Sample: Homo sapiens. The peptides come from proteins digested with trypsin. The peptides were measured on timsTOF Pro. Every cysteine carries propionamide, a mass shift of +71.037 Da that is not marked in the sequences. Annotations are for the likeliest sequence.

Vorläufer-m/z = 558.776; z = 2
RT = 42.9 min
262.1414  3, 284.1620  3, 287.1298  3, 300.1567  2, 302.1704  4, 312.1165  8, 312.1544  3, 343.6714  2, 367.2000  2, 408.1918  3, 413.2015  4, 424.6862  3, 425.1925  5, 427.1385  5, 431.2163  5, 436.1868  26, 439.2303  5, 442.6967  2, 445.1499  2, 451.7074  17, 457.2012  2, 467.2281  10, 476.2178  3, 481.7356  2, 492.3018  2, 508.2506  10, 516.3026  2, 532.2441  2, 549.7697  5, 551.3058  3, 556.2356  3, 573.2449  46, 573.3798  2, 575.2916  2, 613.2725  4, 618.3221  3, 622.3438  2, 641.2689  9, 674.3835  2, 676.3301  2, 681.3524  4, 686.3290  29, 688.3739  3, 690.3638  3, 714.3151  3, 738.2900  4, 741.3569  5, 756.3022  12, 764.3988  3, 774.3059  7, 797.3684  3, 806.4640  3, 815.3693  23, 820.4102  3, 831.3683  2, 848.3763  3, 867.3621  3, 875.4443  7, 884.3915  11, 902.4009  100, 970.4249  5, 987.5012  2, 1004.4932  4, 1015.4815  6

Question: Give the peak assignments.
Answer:
  902.40 y7
  573.24 y4
  686.33 y5
  436.19 y3
  815.37 y6
  451.71 y7++
  884.39 y7-H2O
  467.23 internal SELH
  508.25 y8++
  1015.48 y8
  431.22 b4
  549.77 precursor-H2O++
  427.14 internal HCD
  970.42 b8
  302.17 b3
  413.20 b4-H2O
  681.35 b6
  284.16 b3-H2O
  408.19 y6++
  287.13 y4++
  797.37 y6-H2O
  262.14 y2
  343.67 y5++
  442.70 y7-H2O++

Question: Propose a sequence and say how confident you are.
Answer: {"TLSELHCDK": 0.99}

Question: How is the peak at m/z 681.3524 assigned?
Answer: For m/z 681.3524, the assignment is b6: the first 6 residues (TLSELH), charge 1+.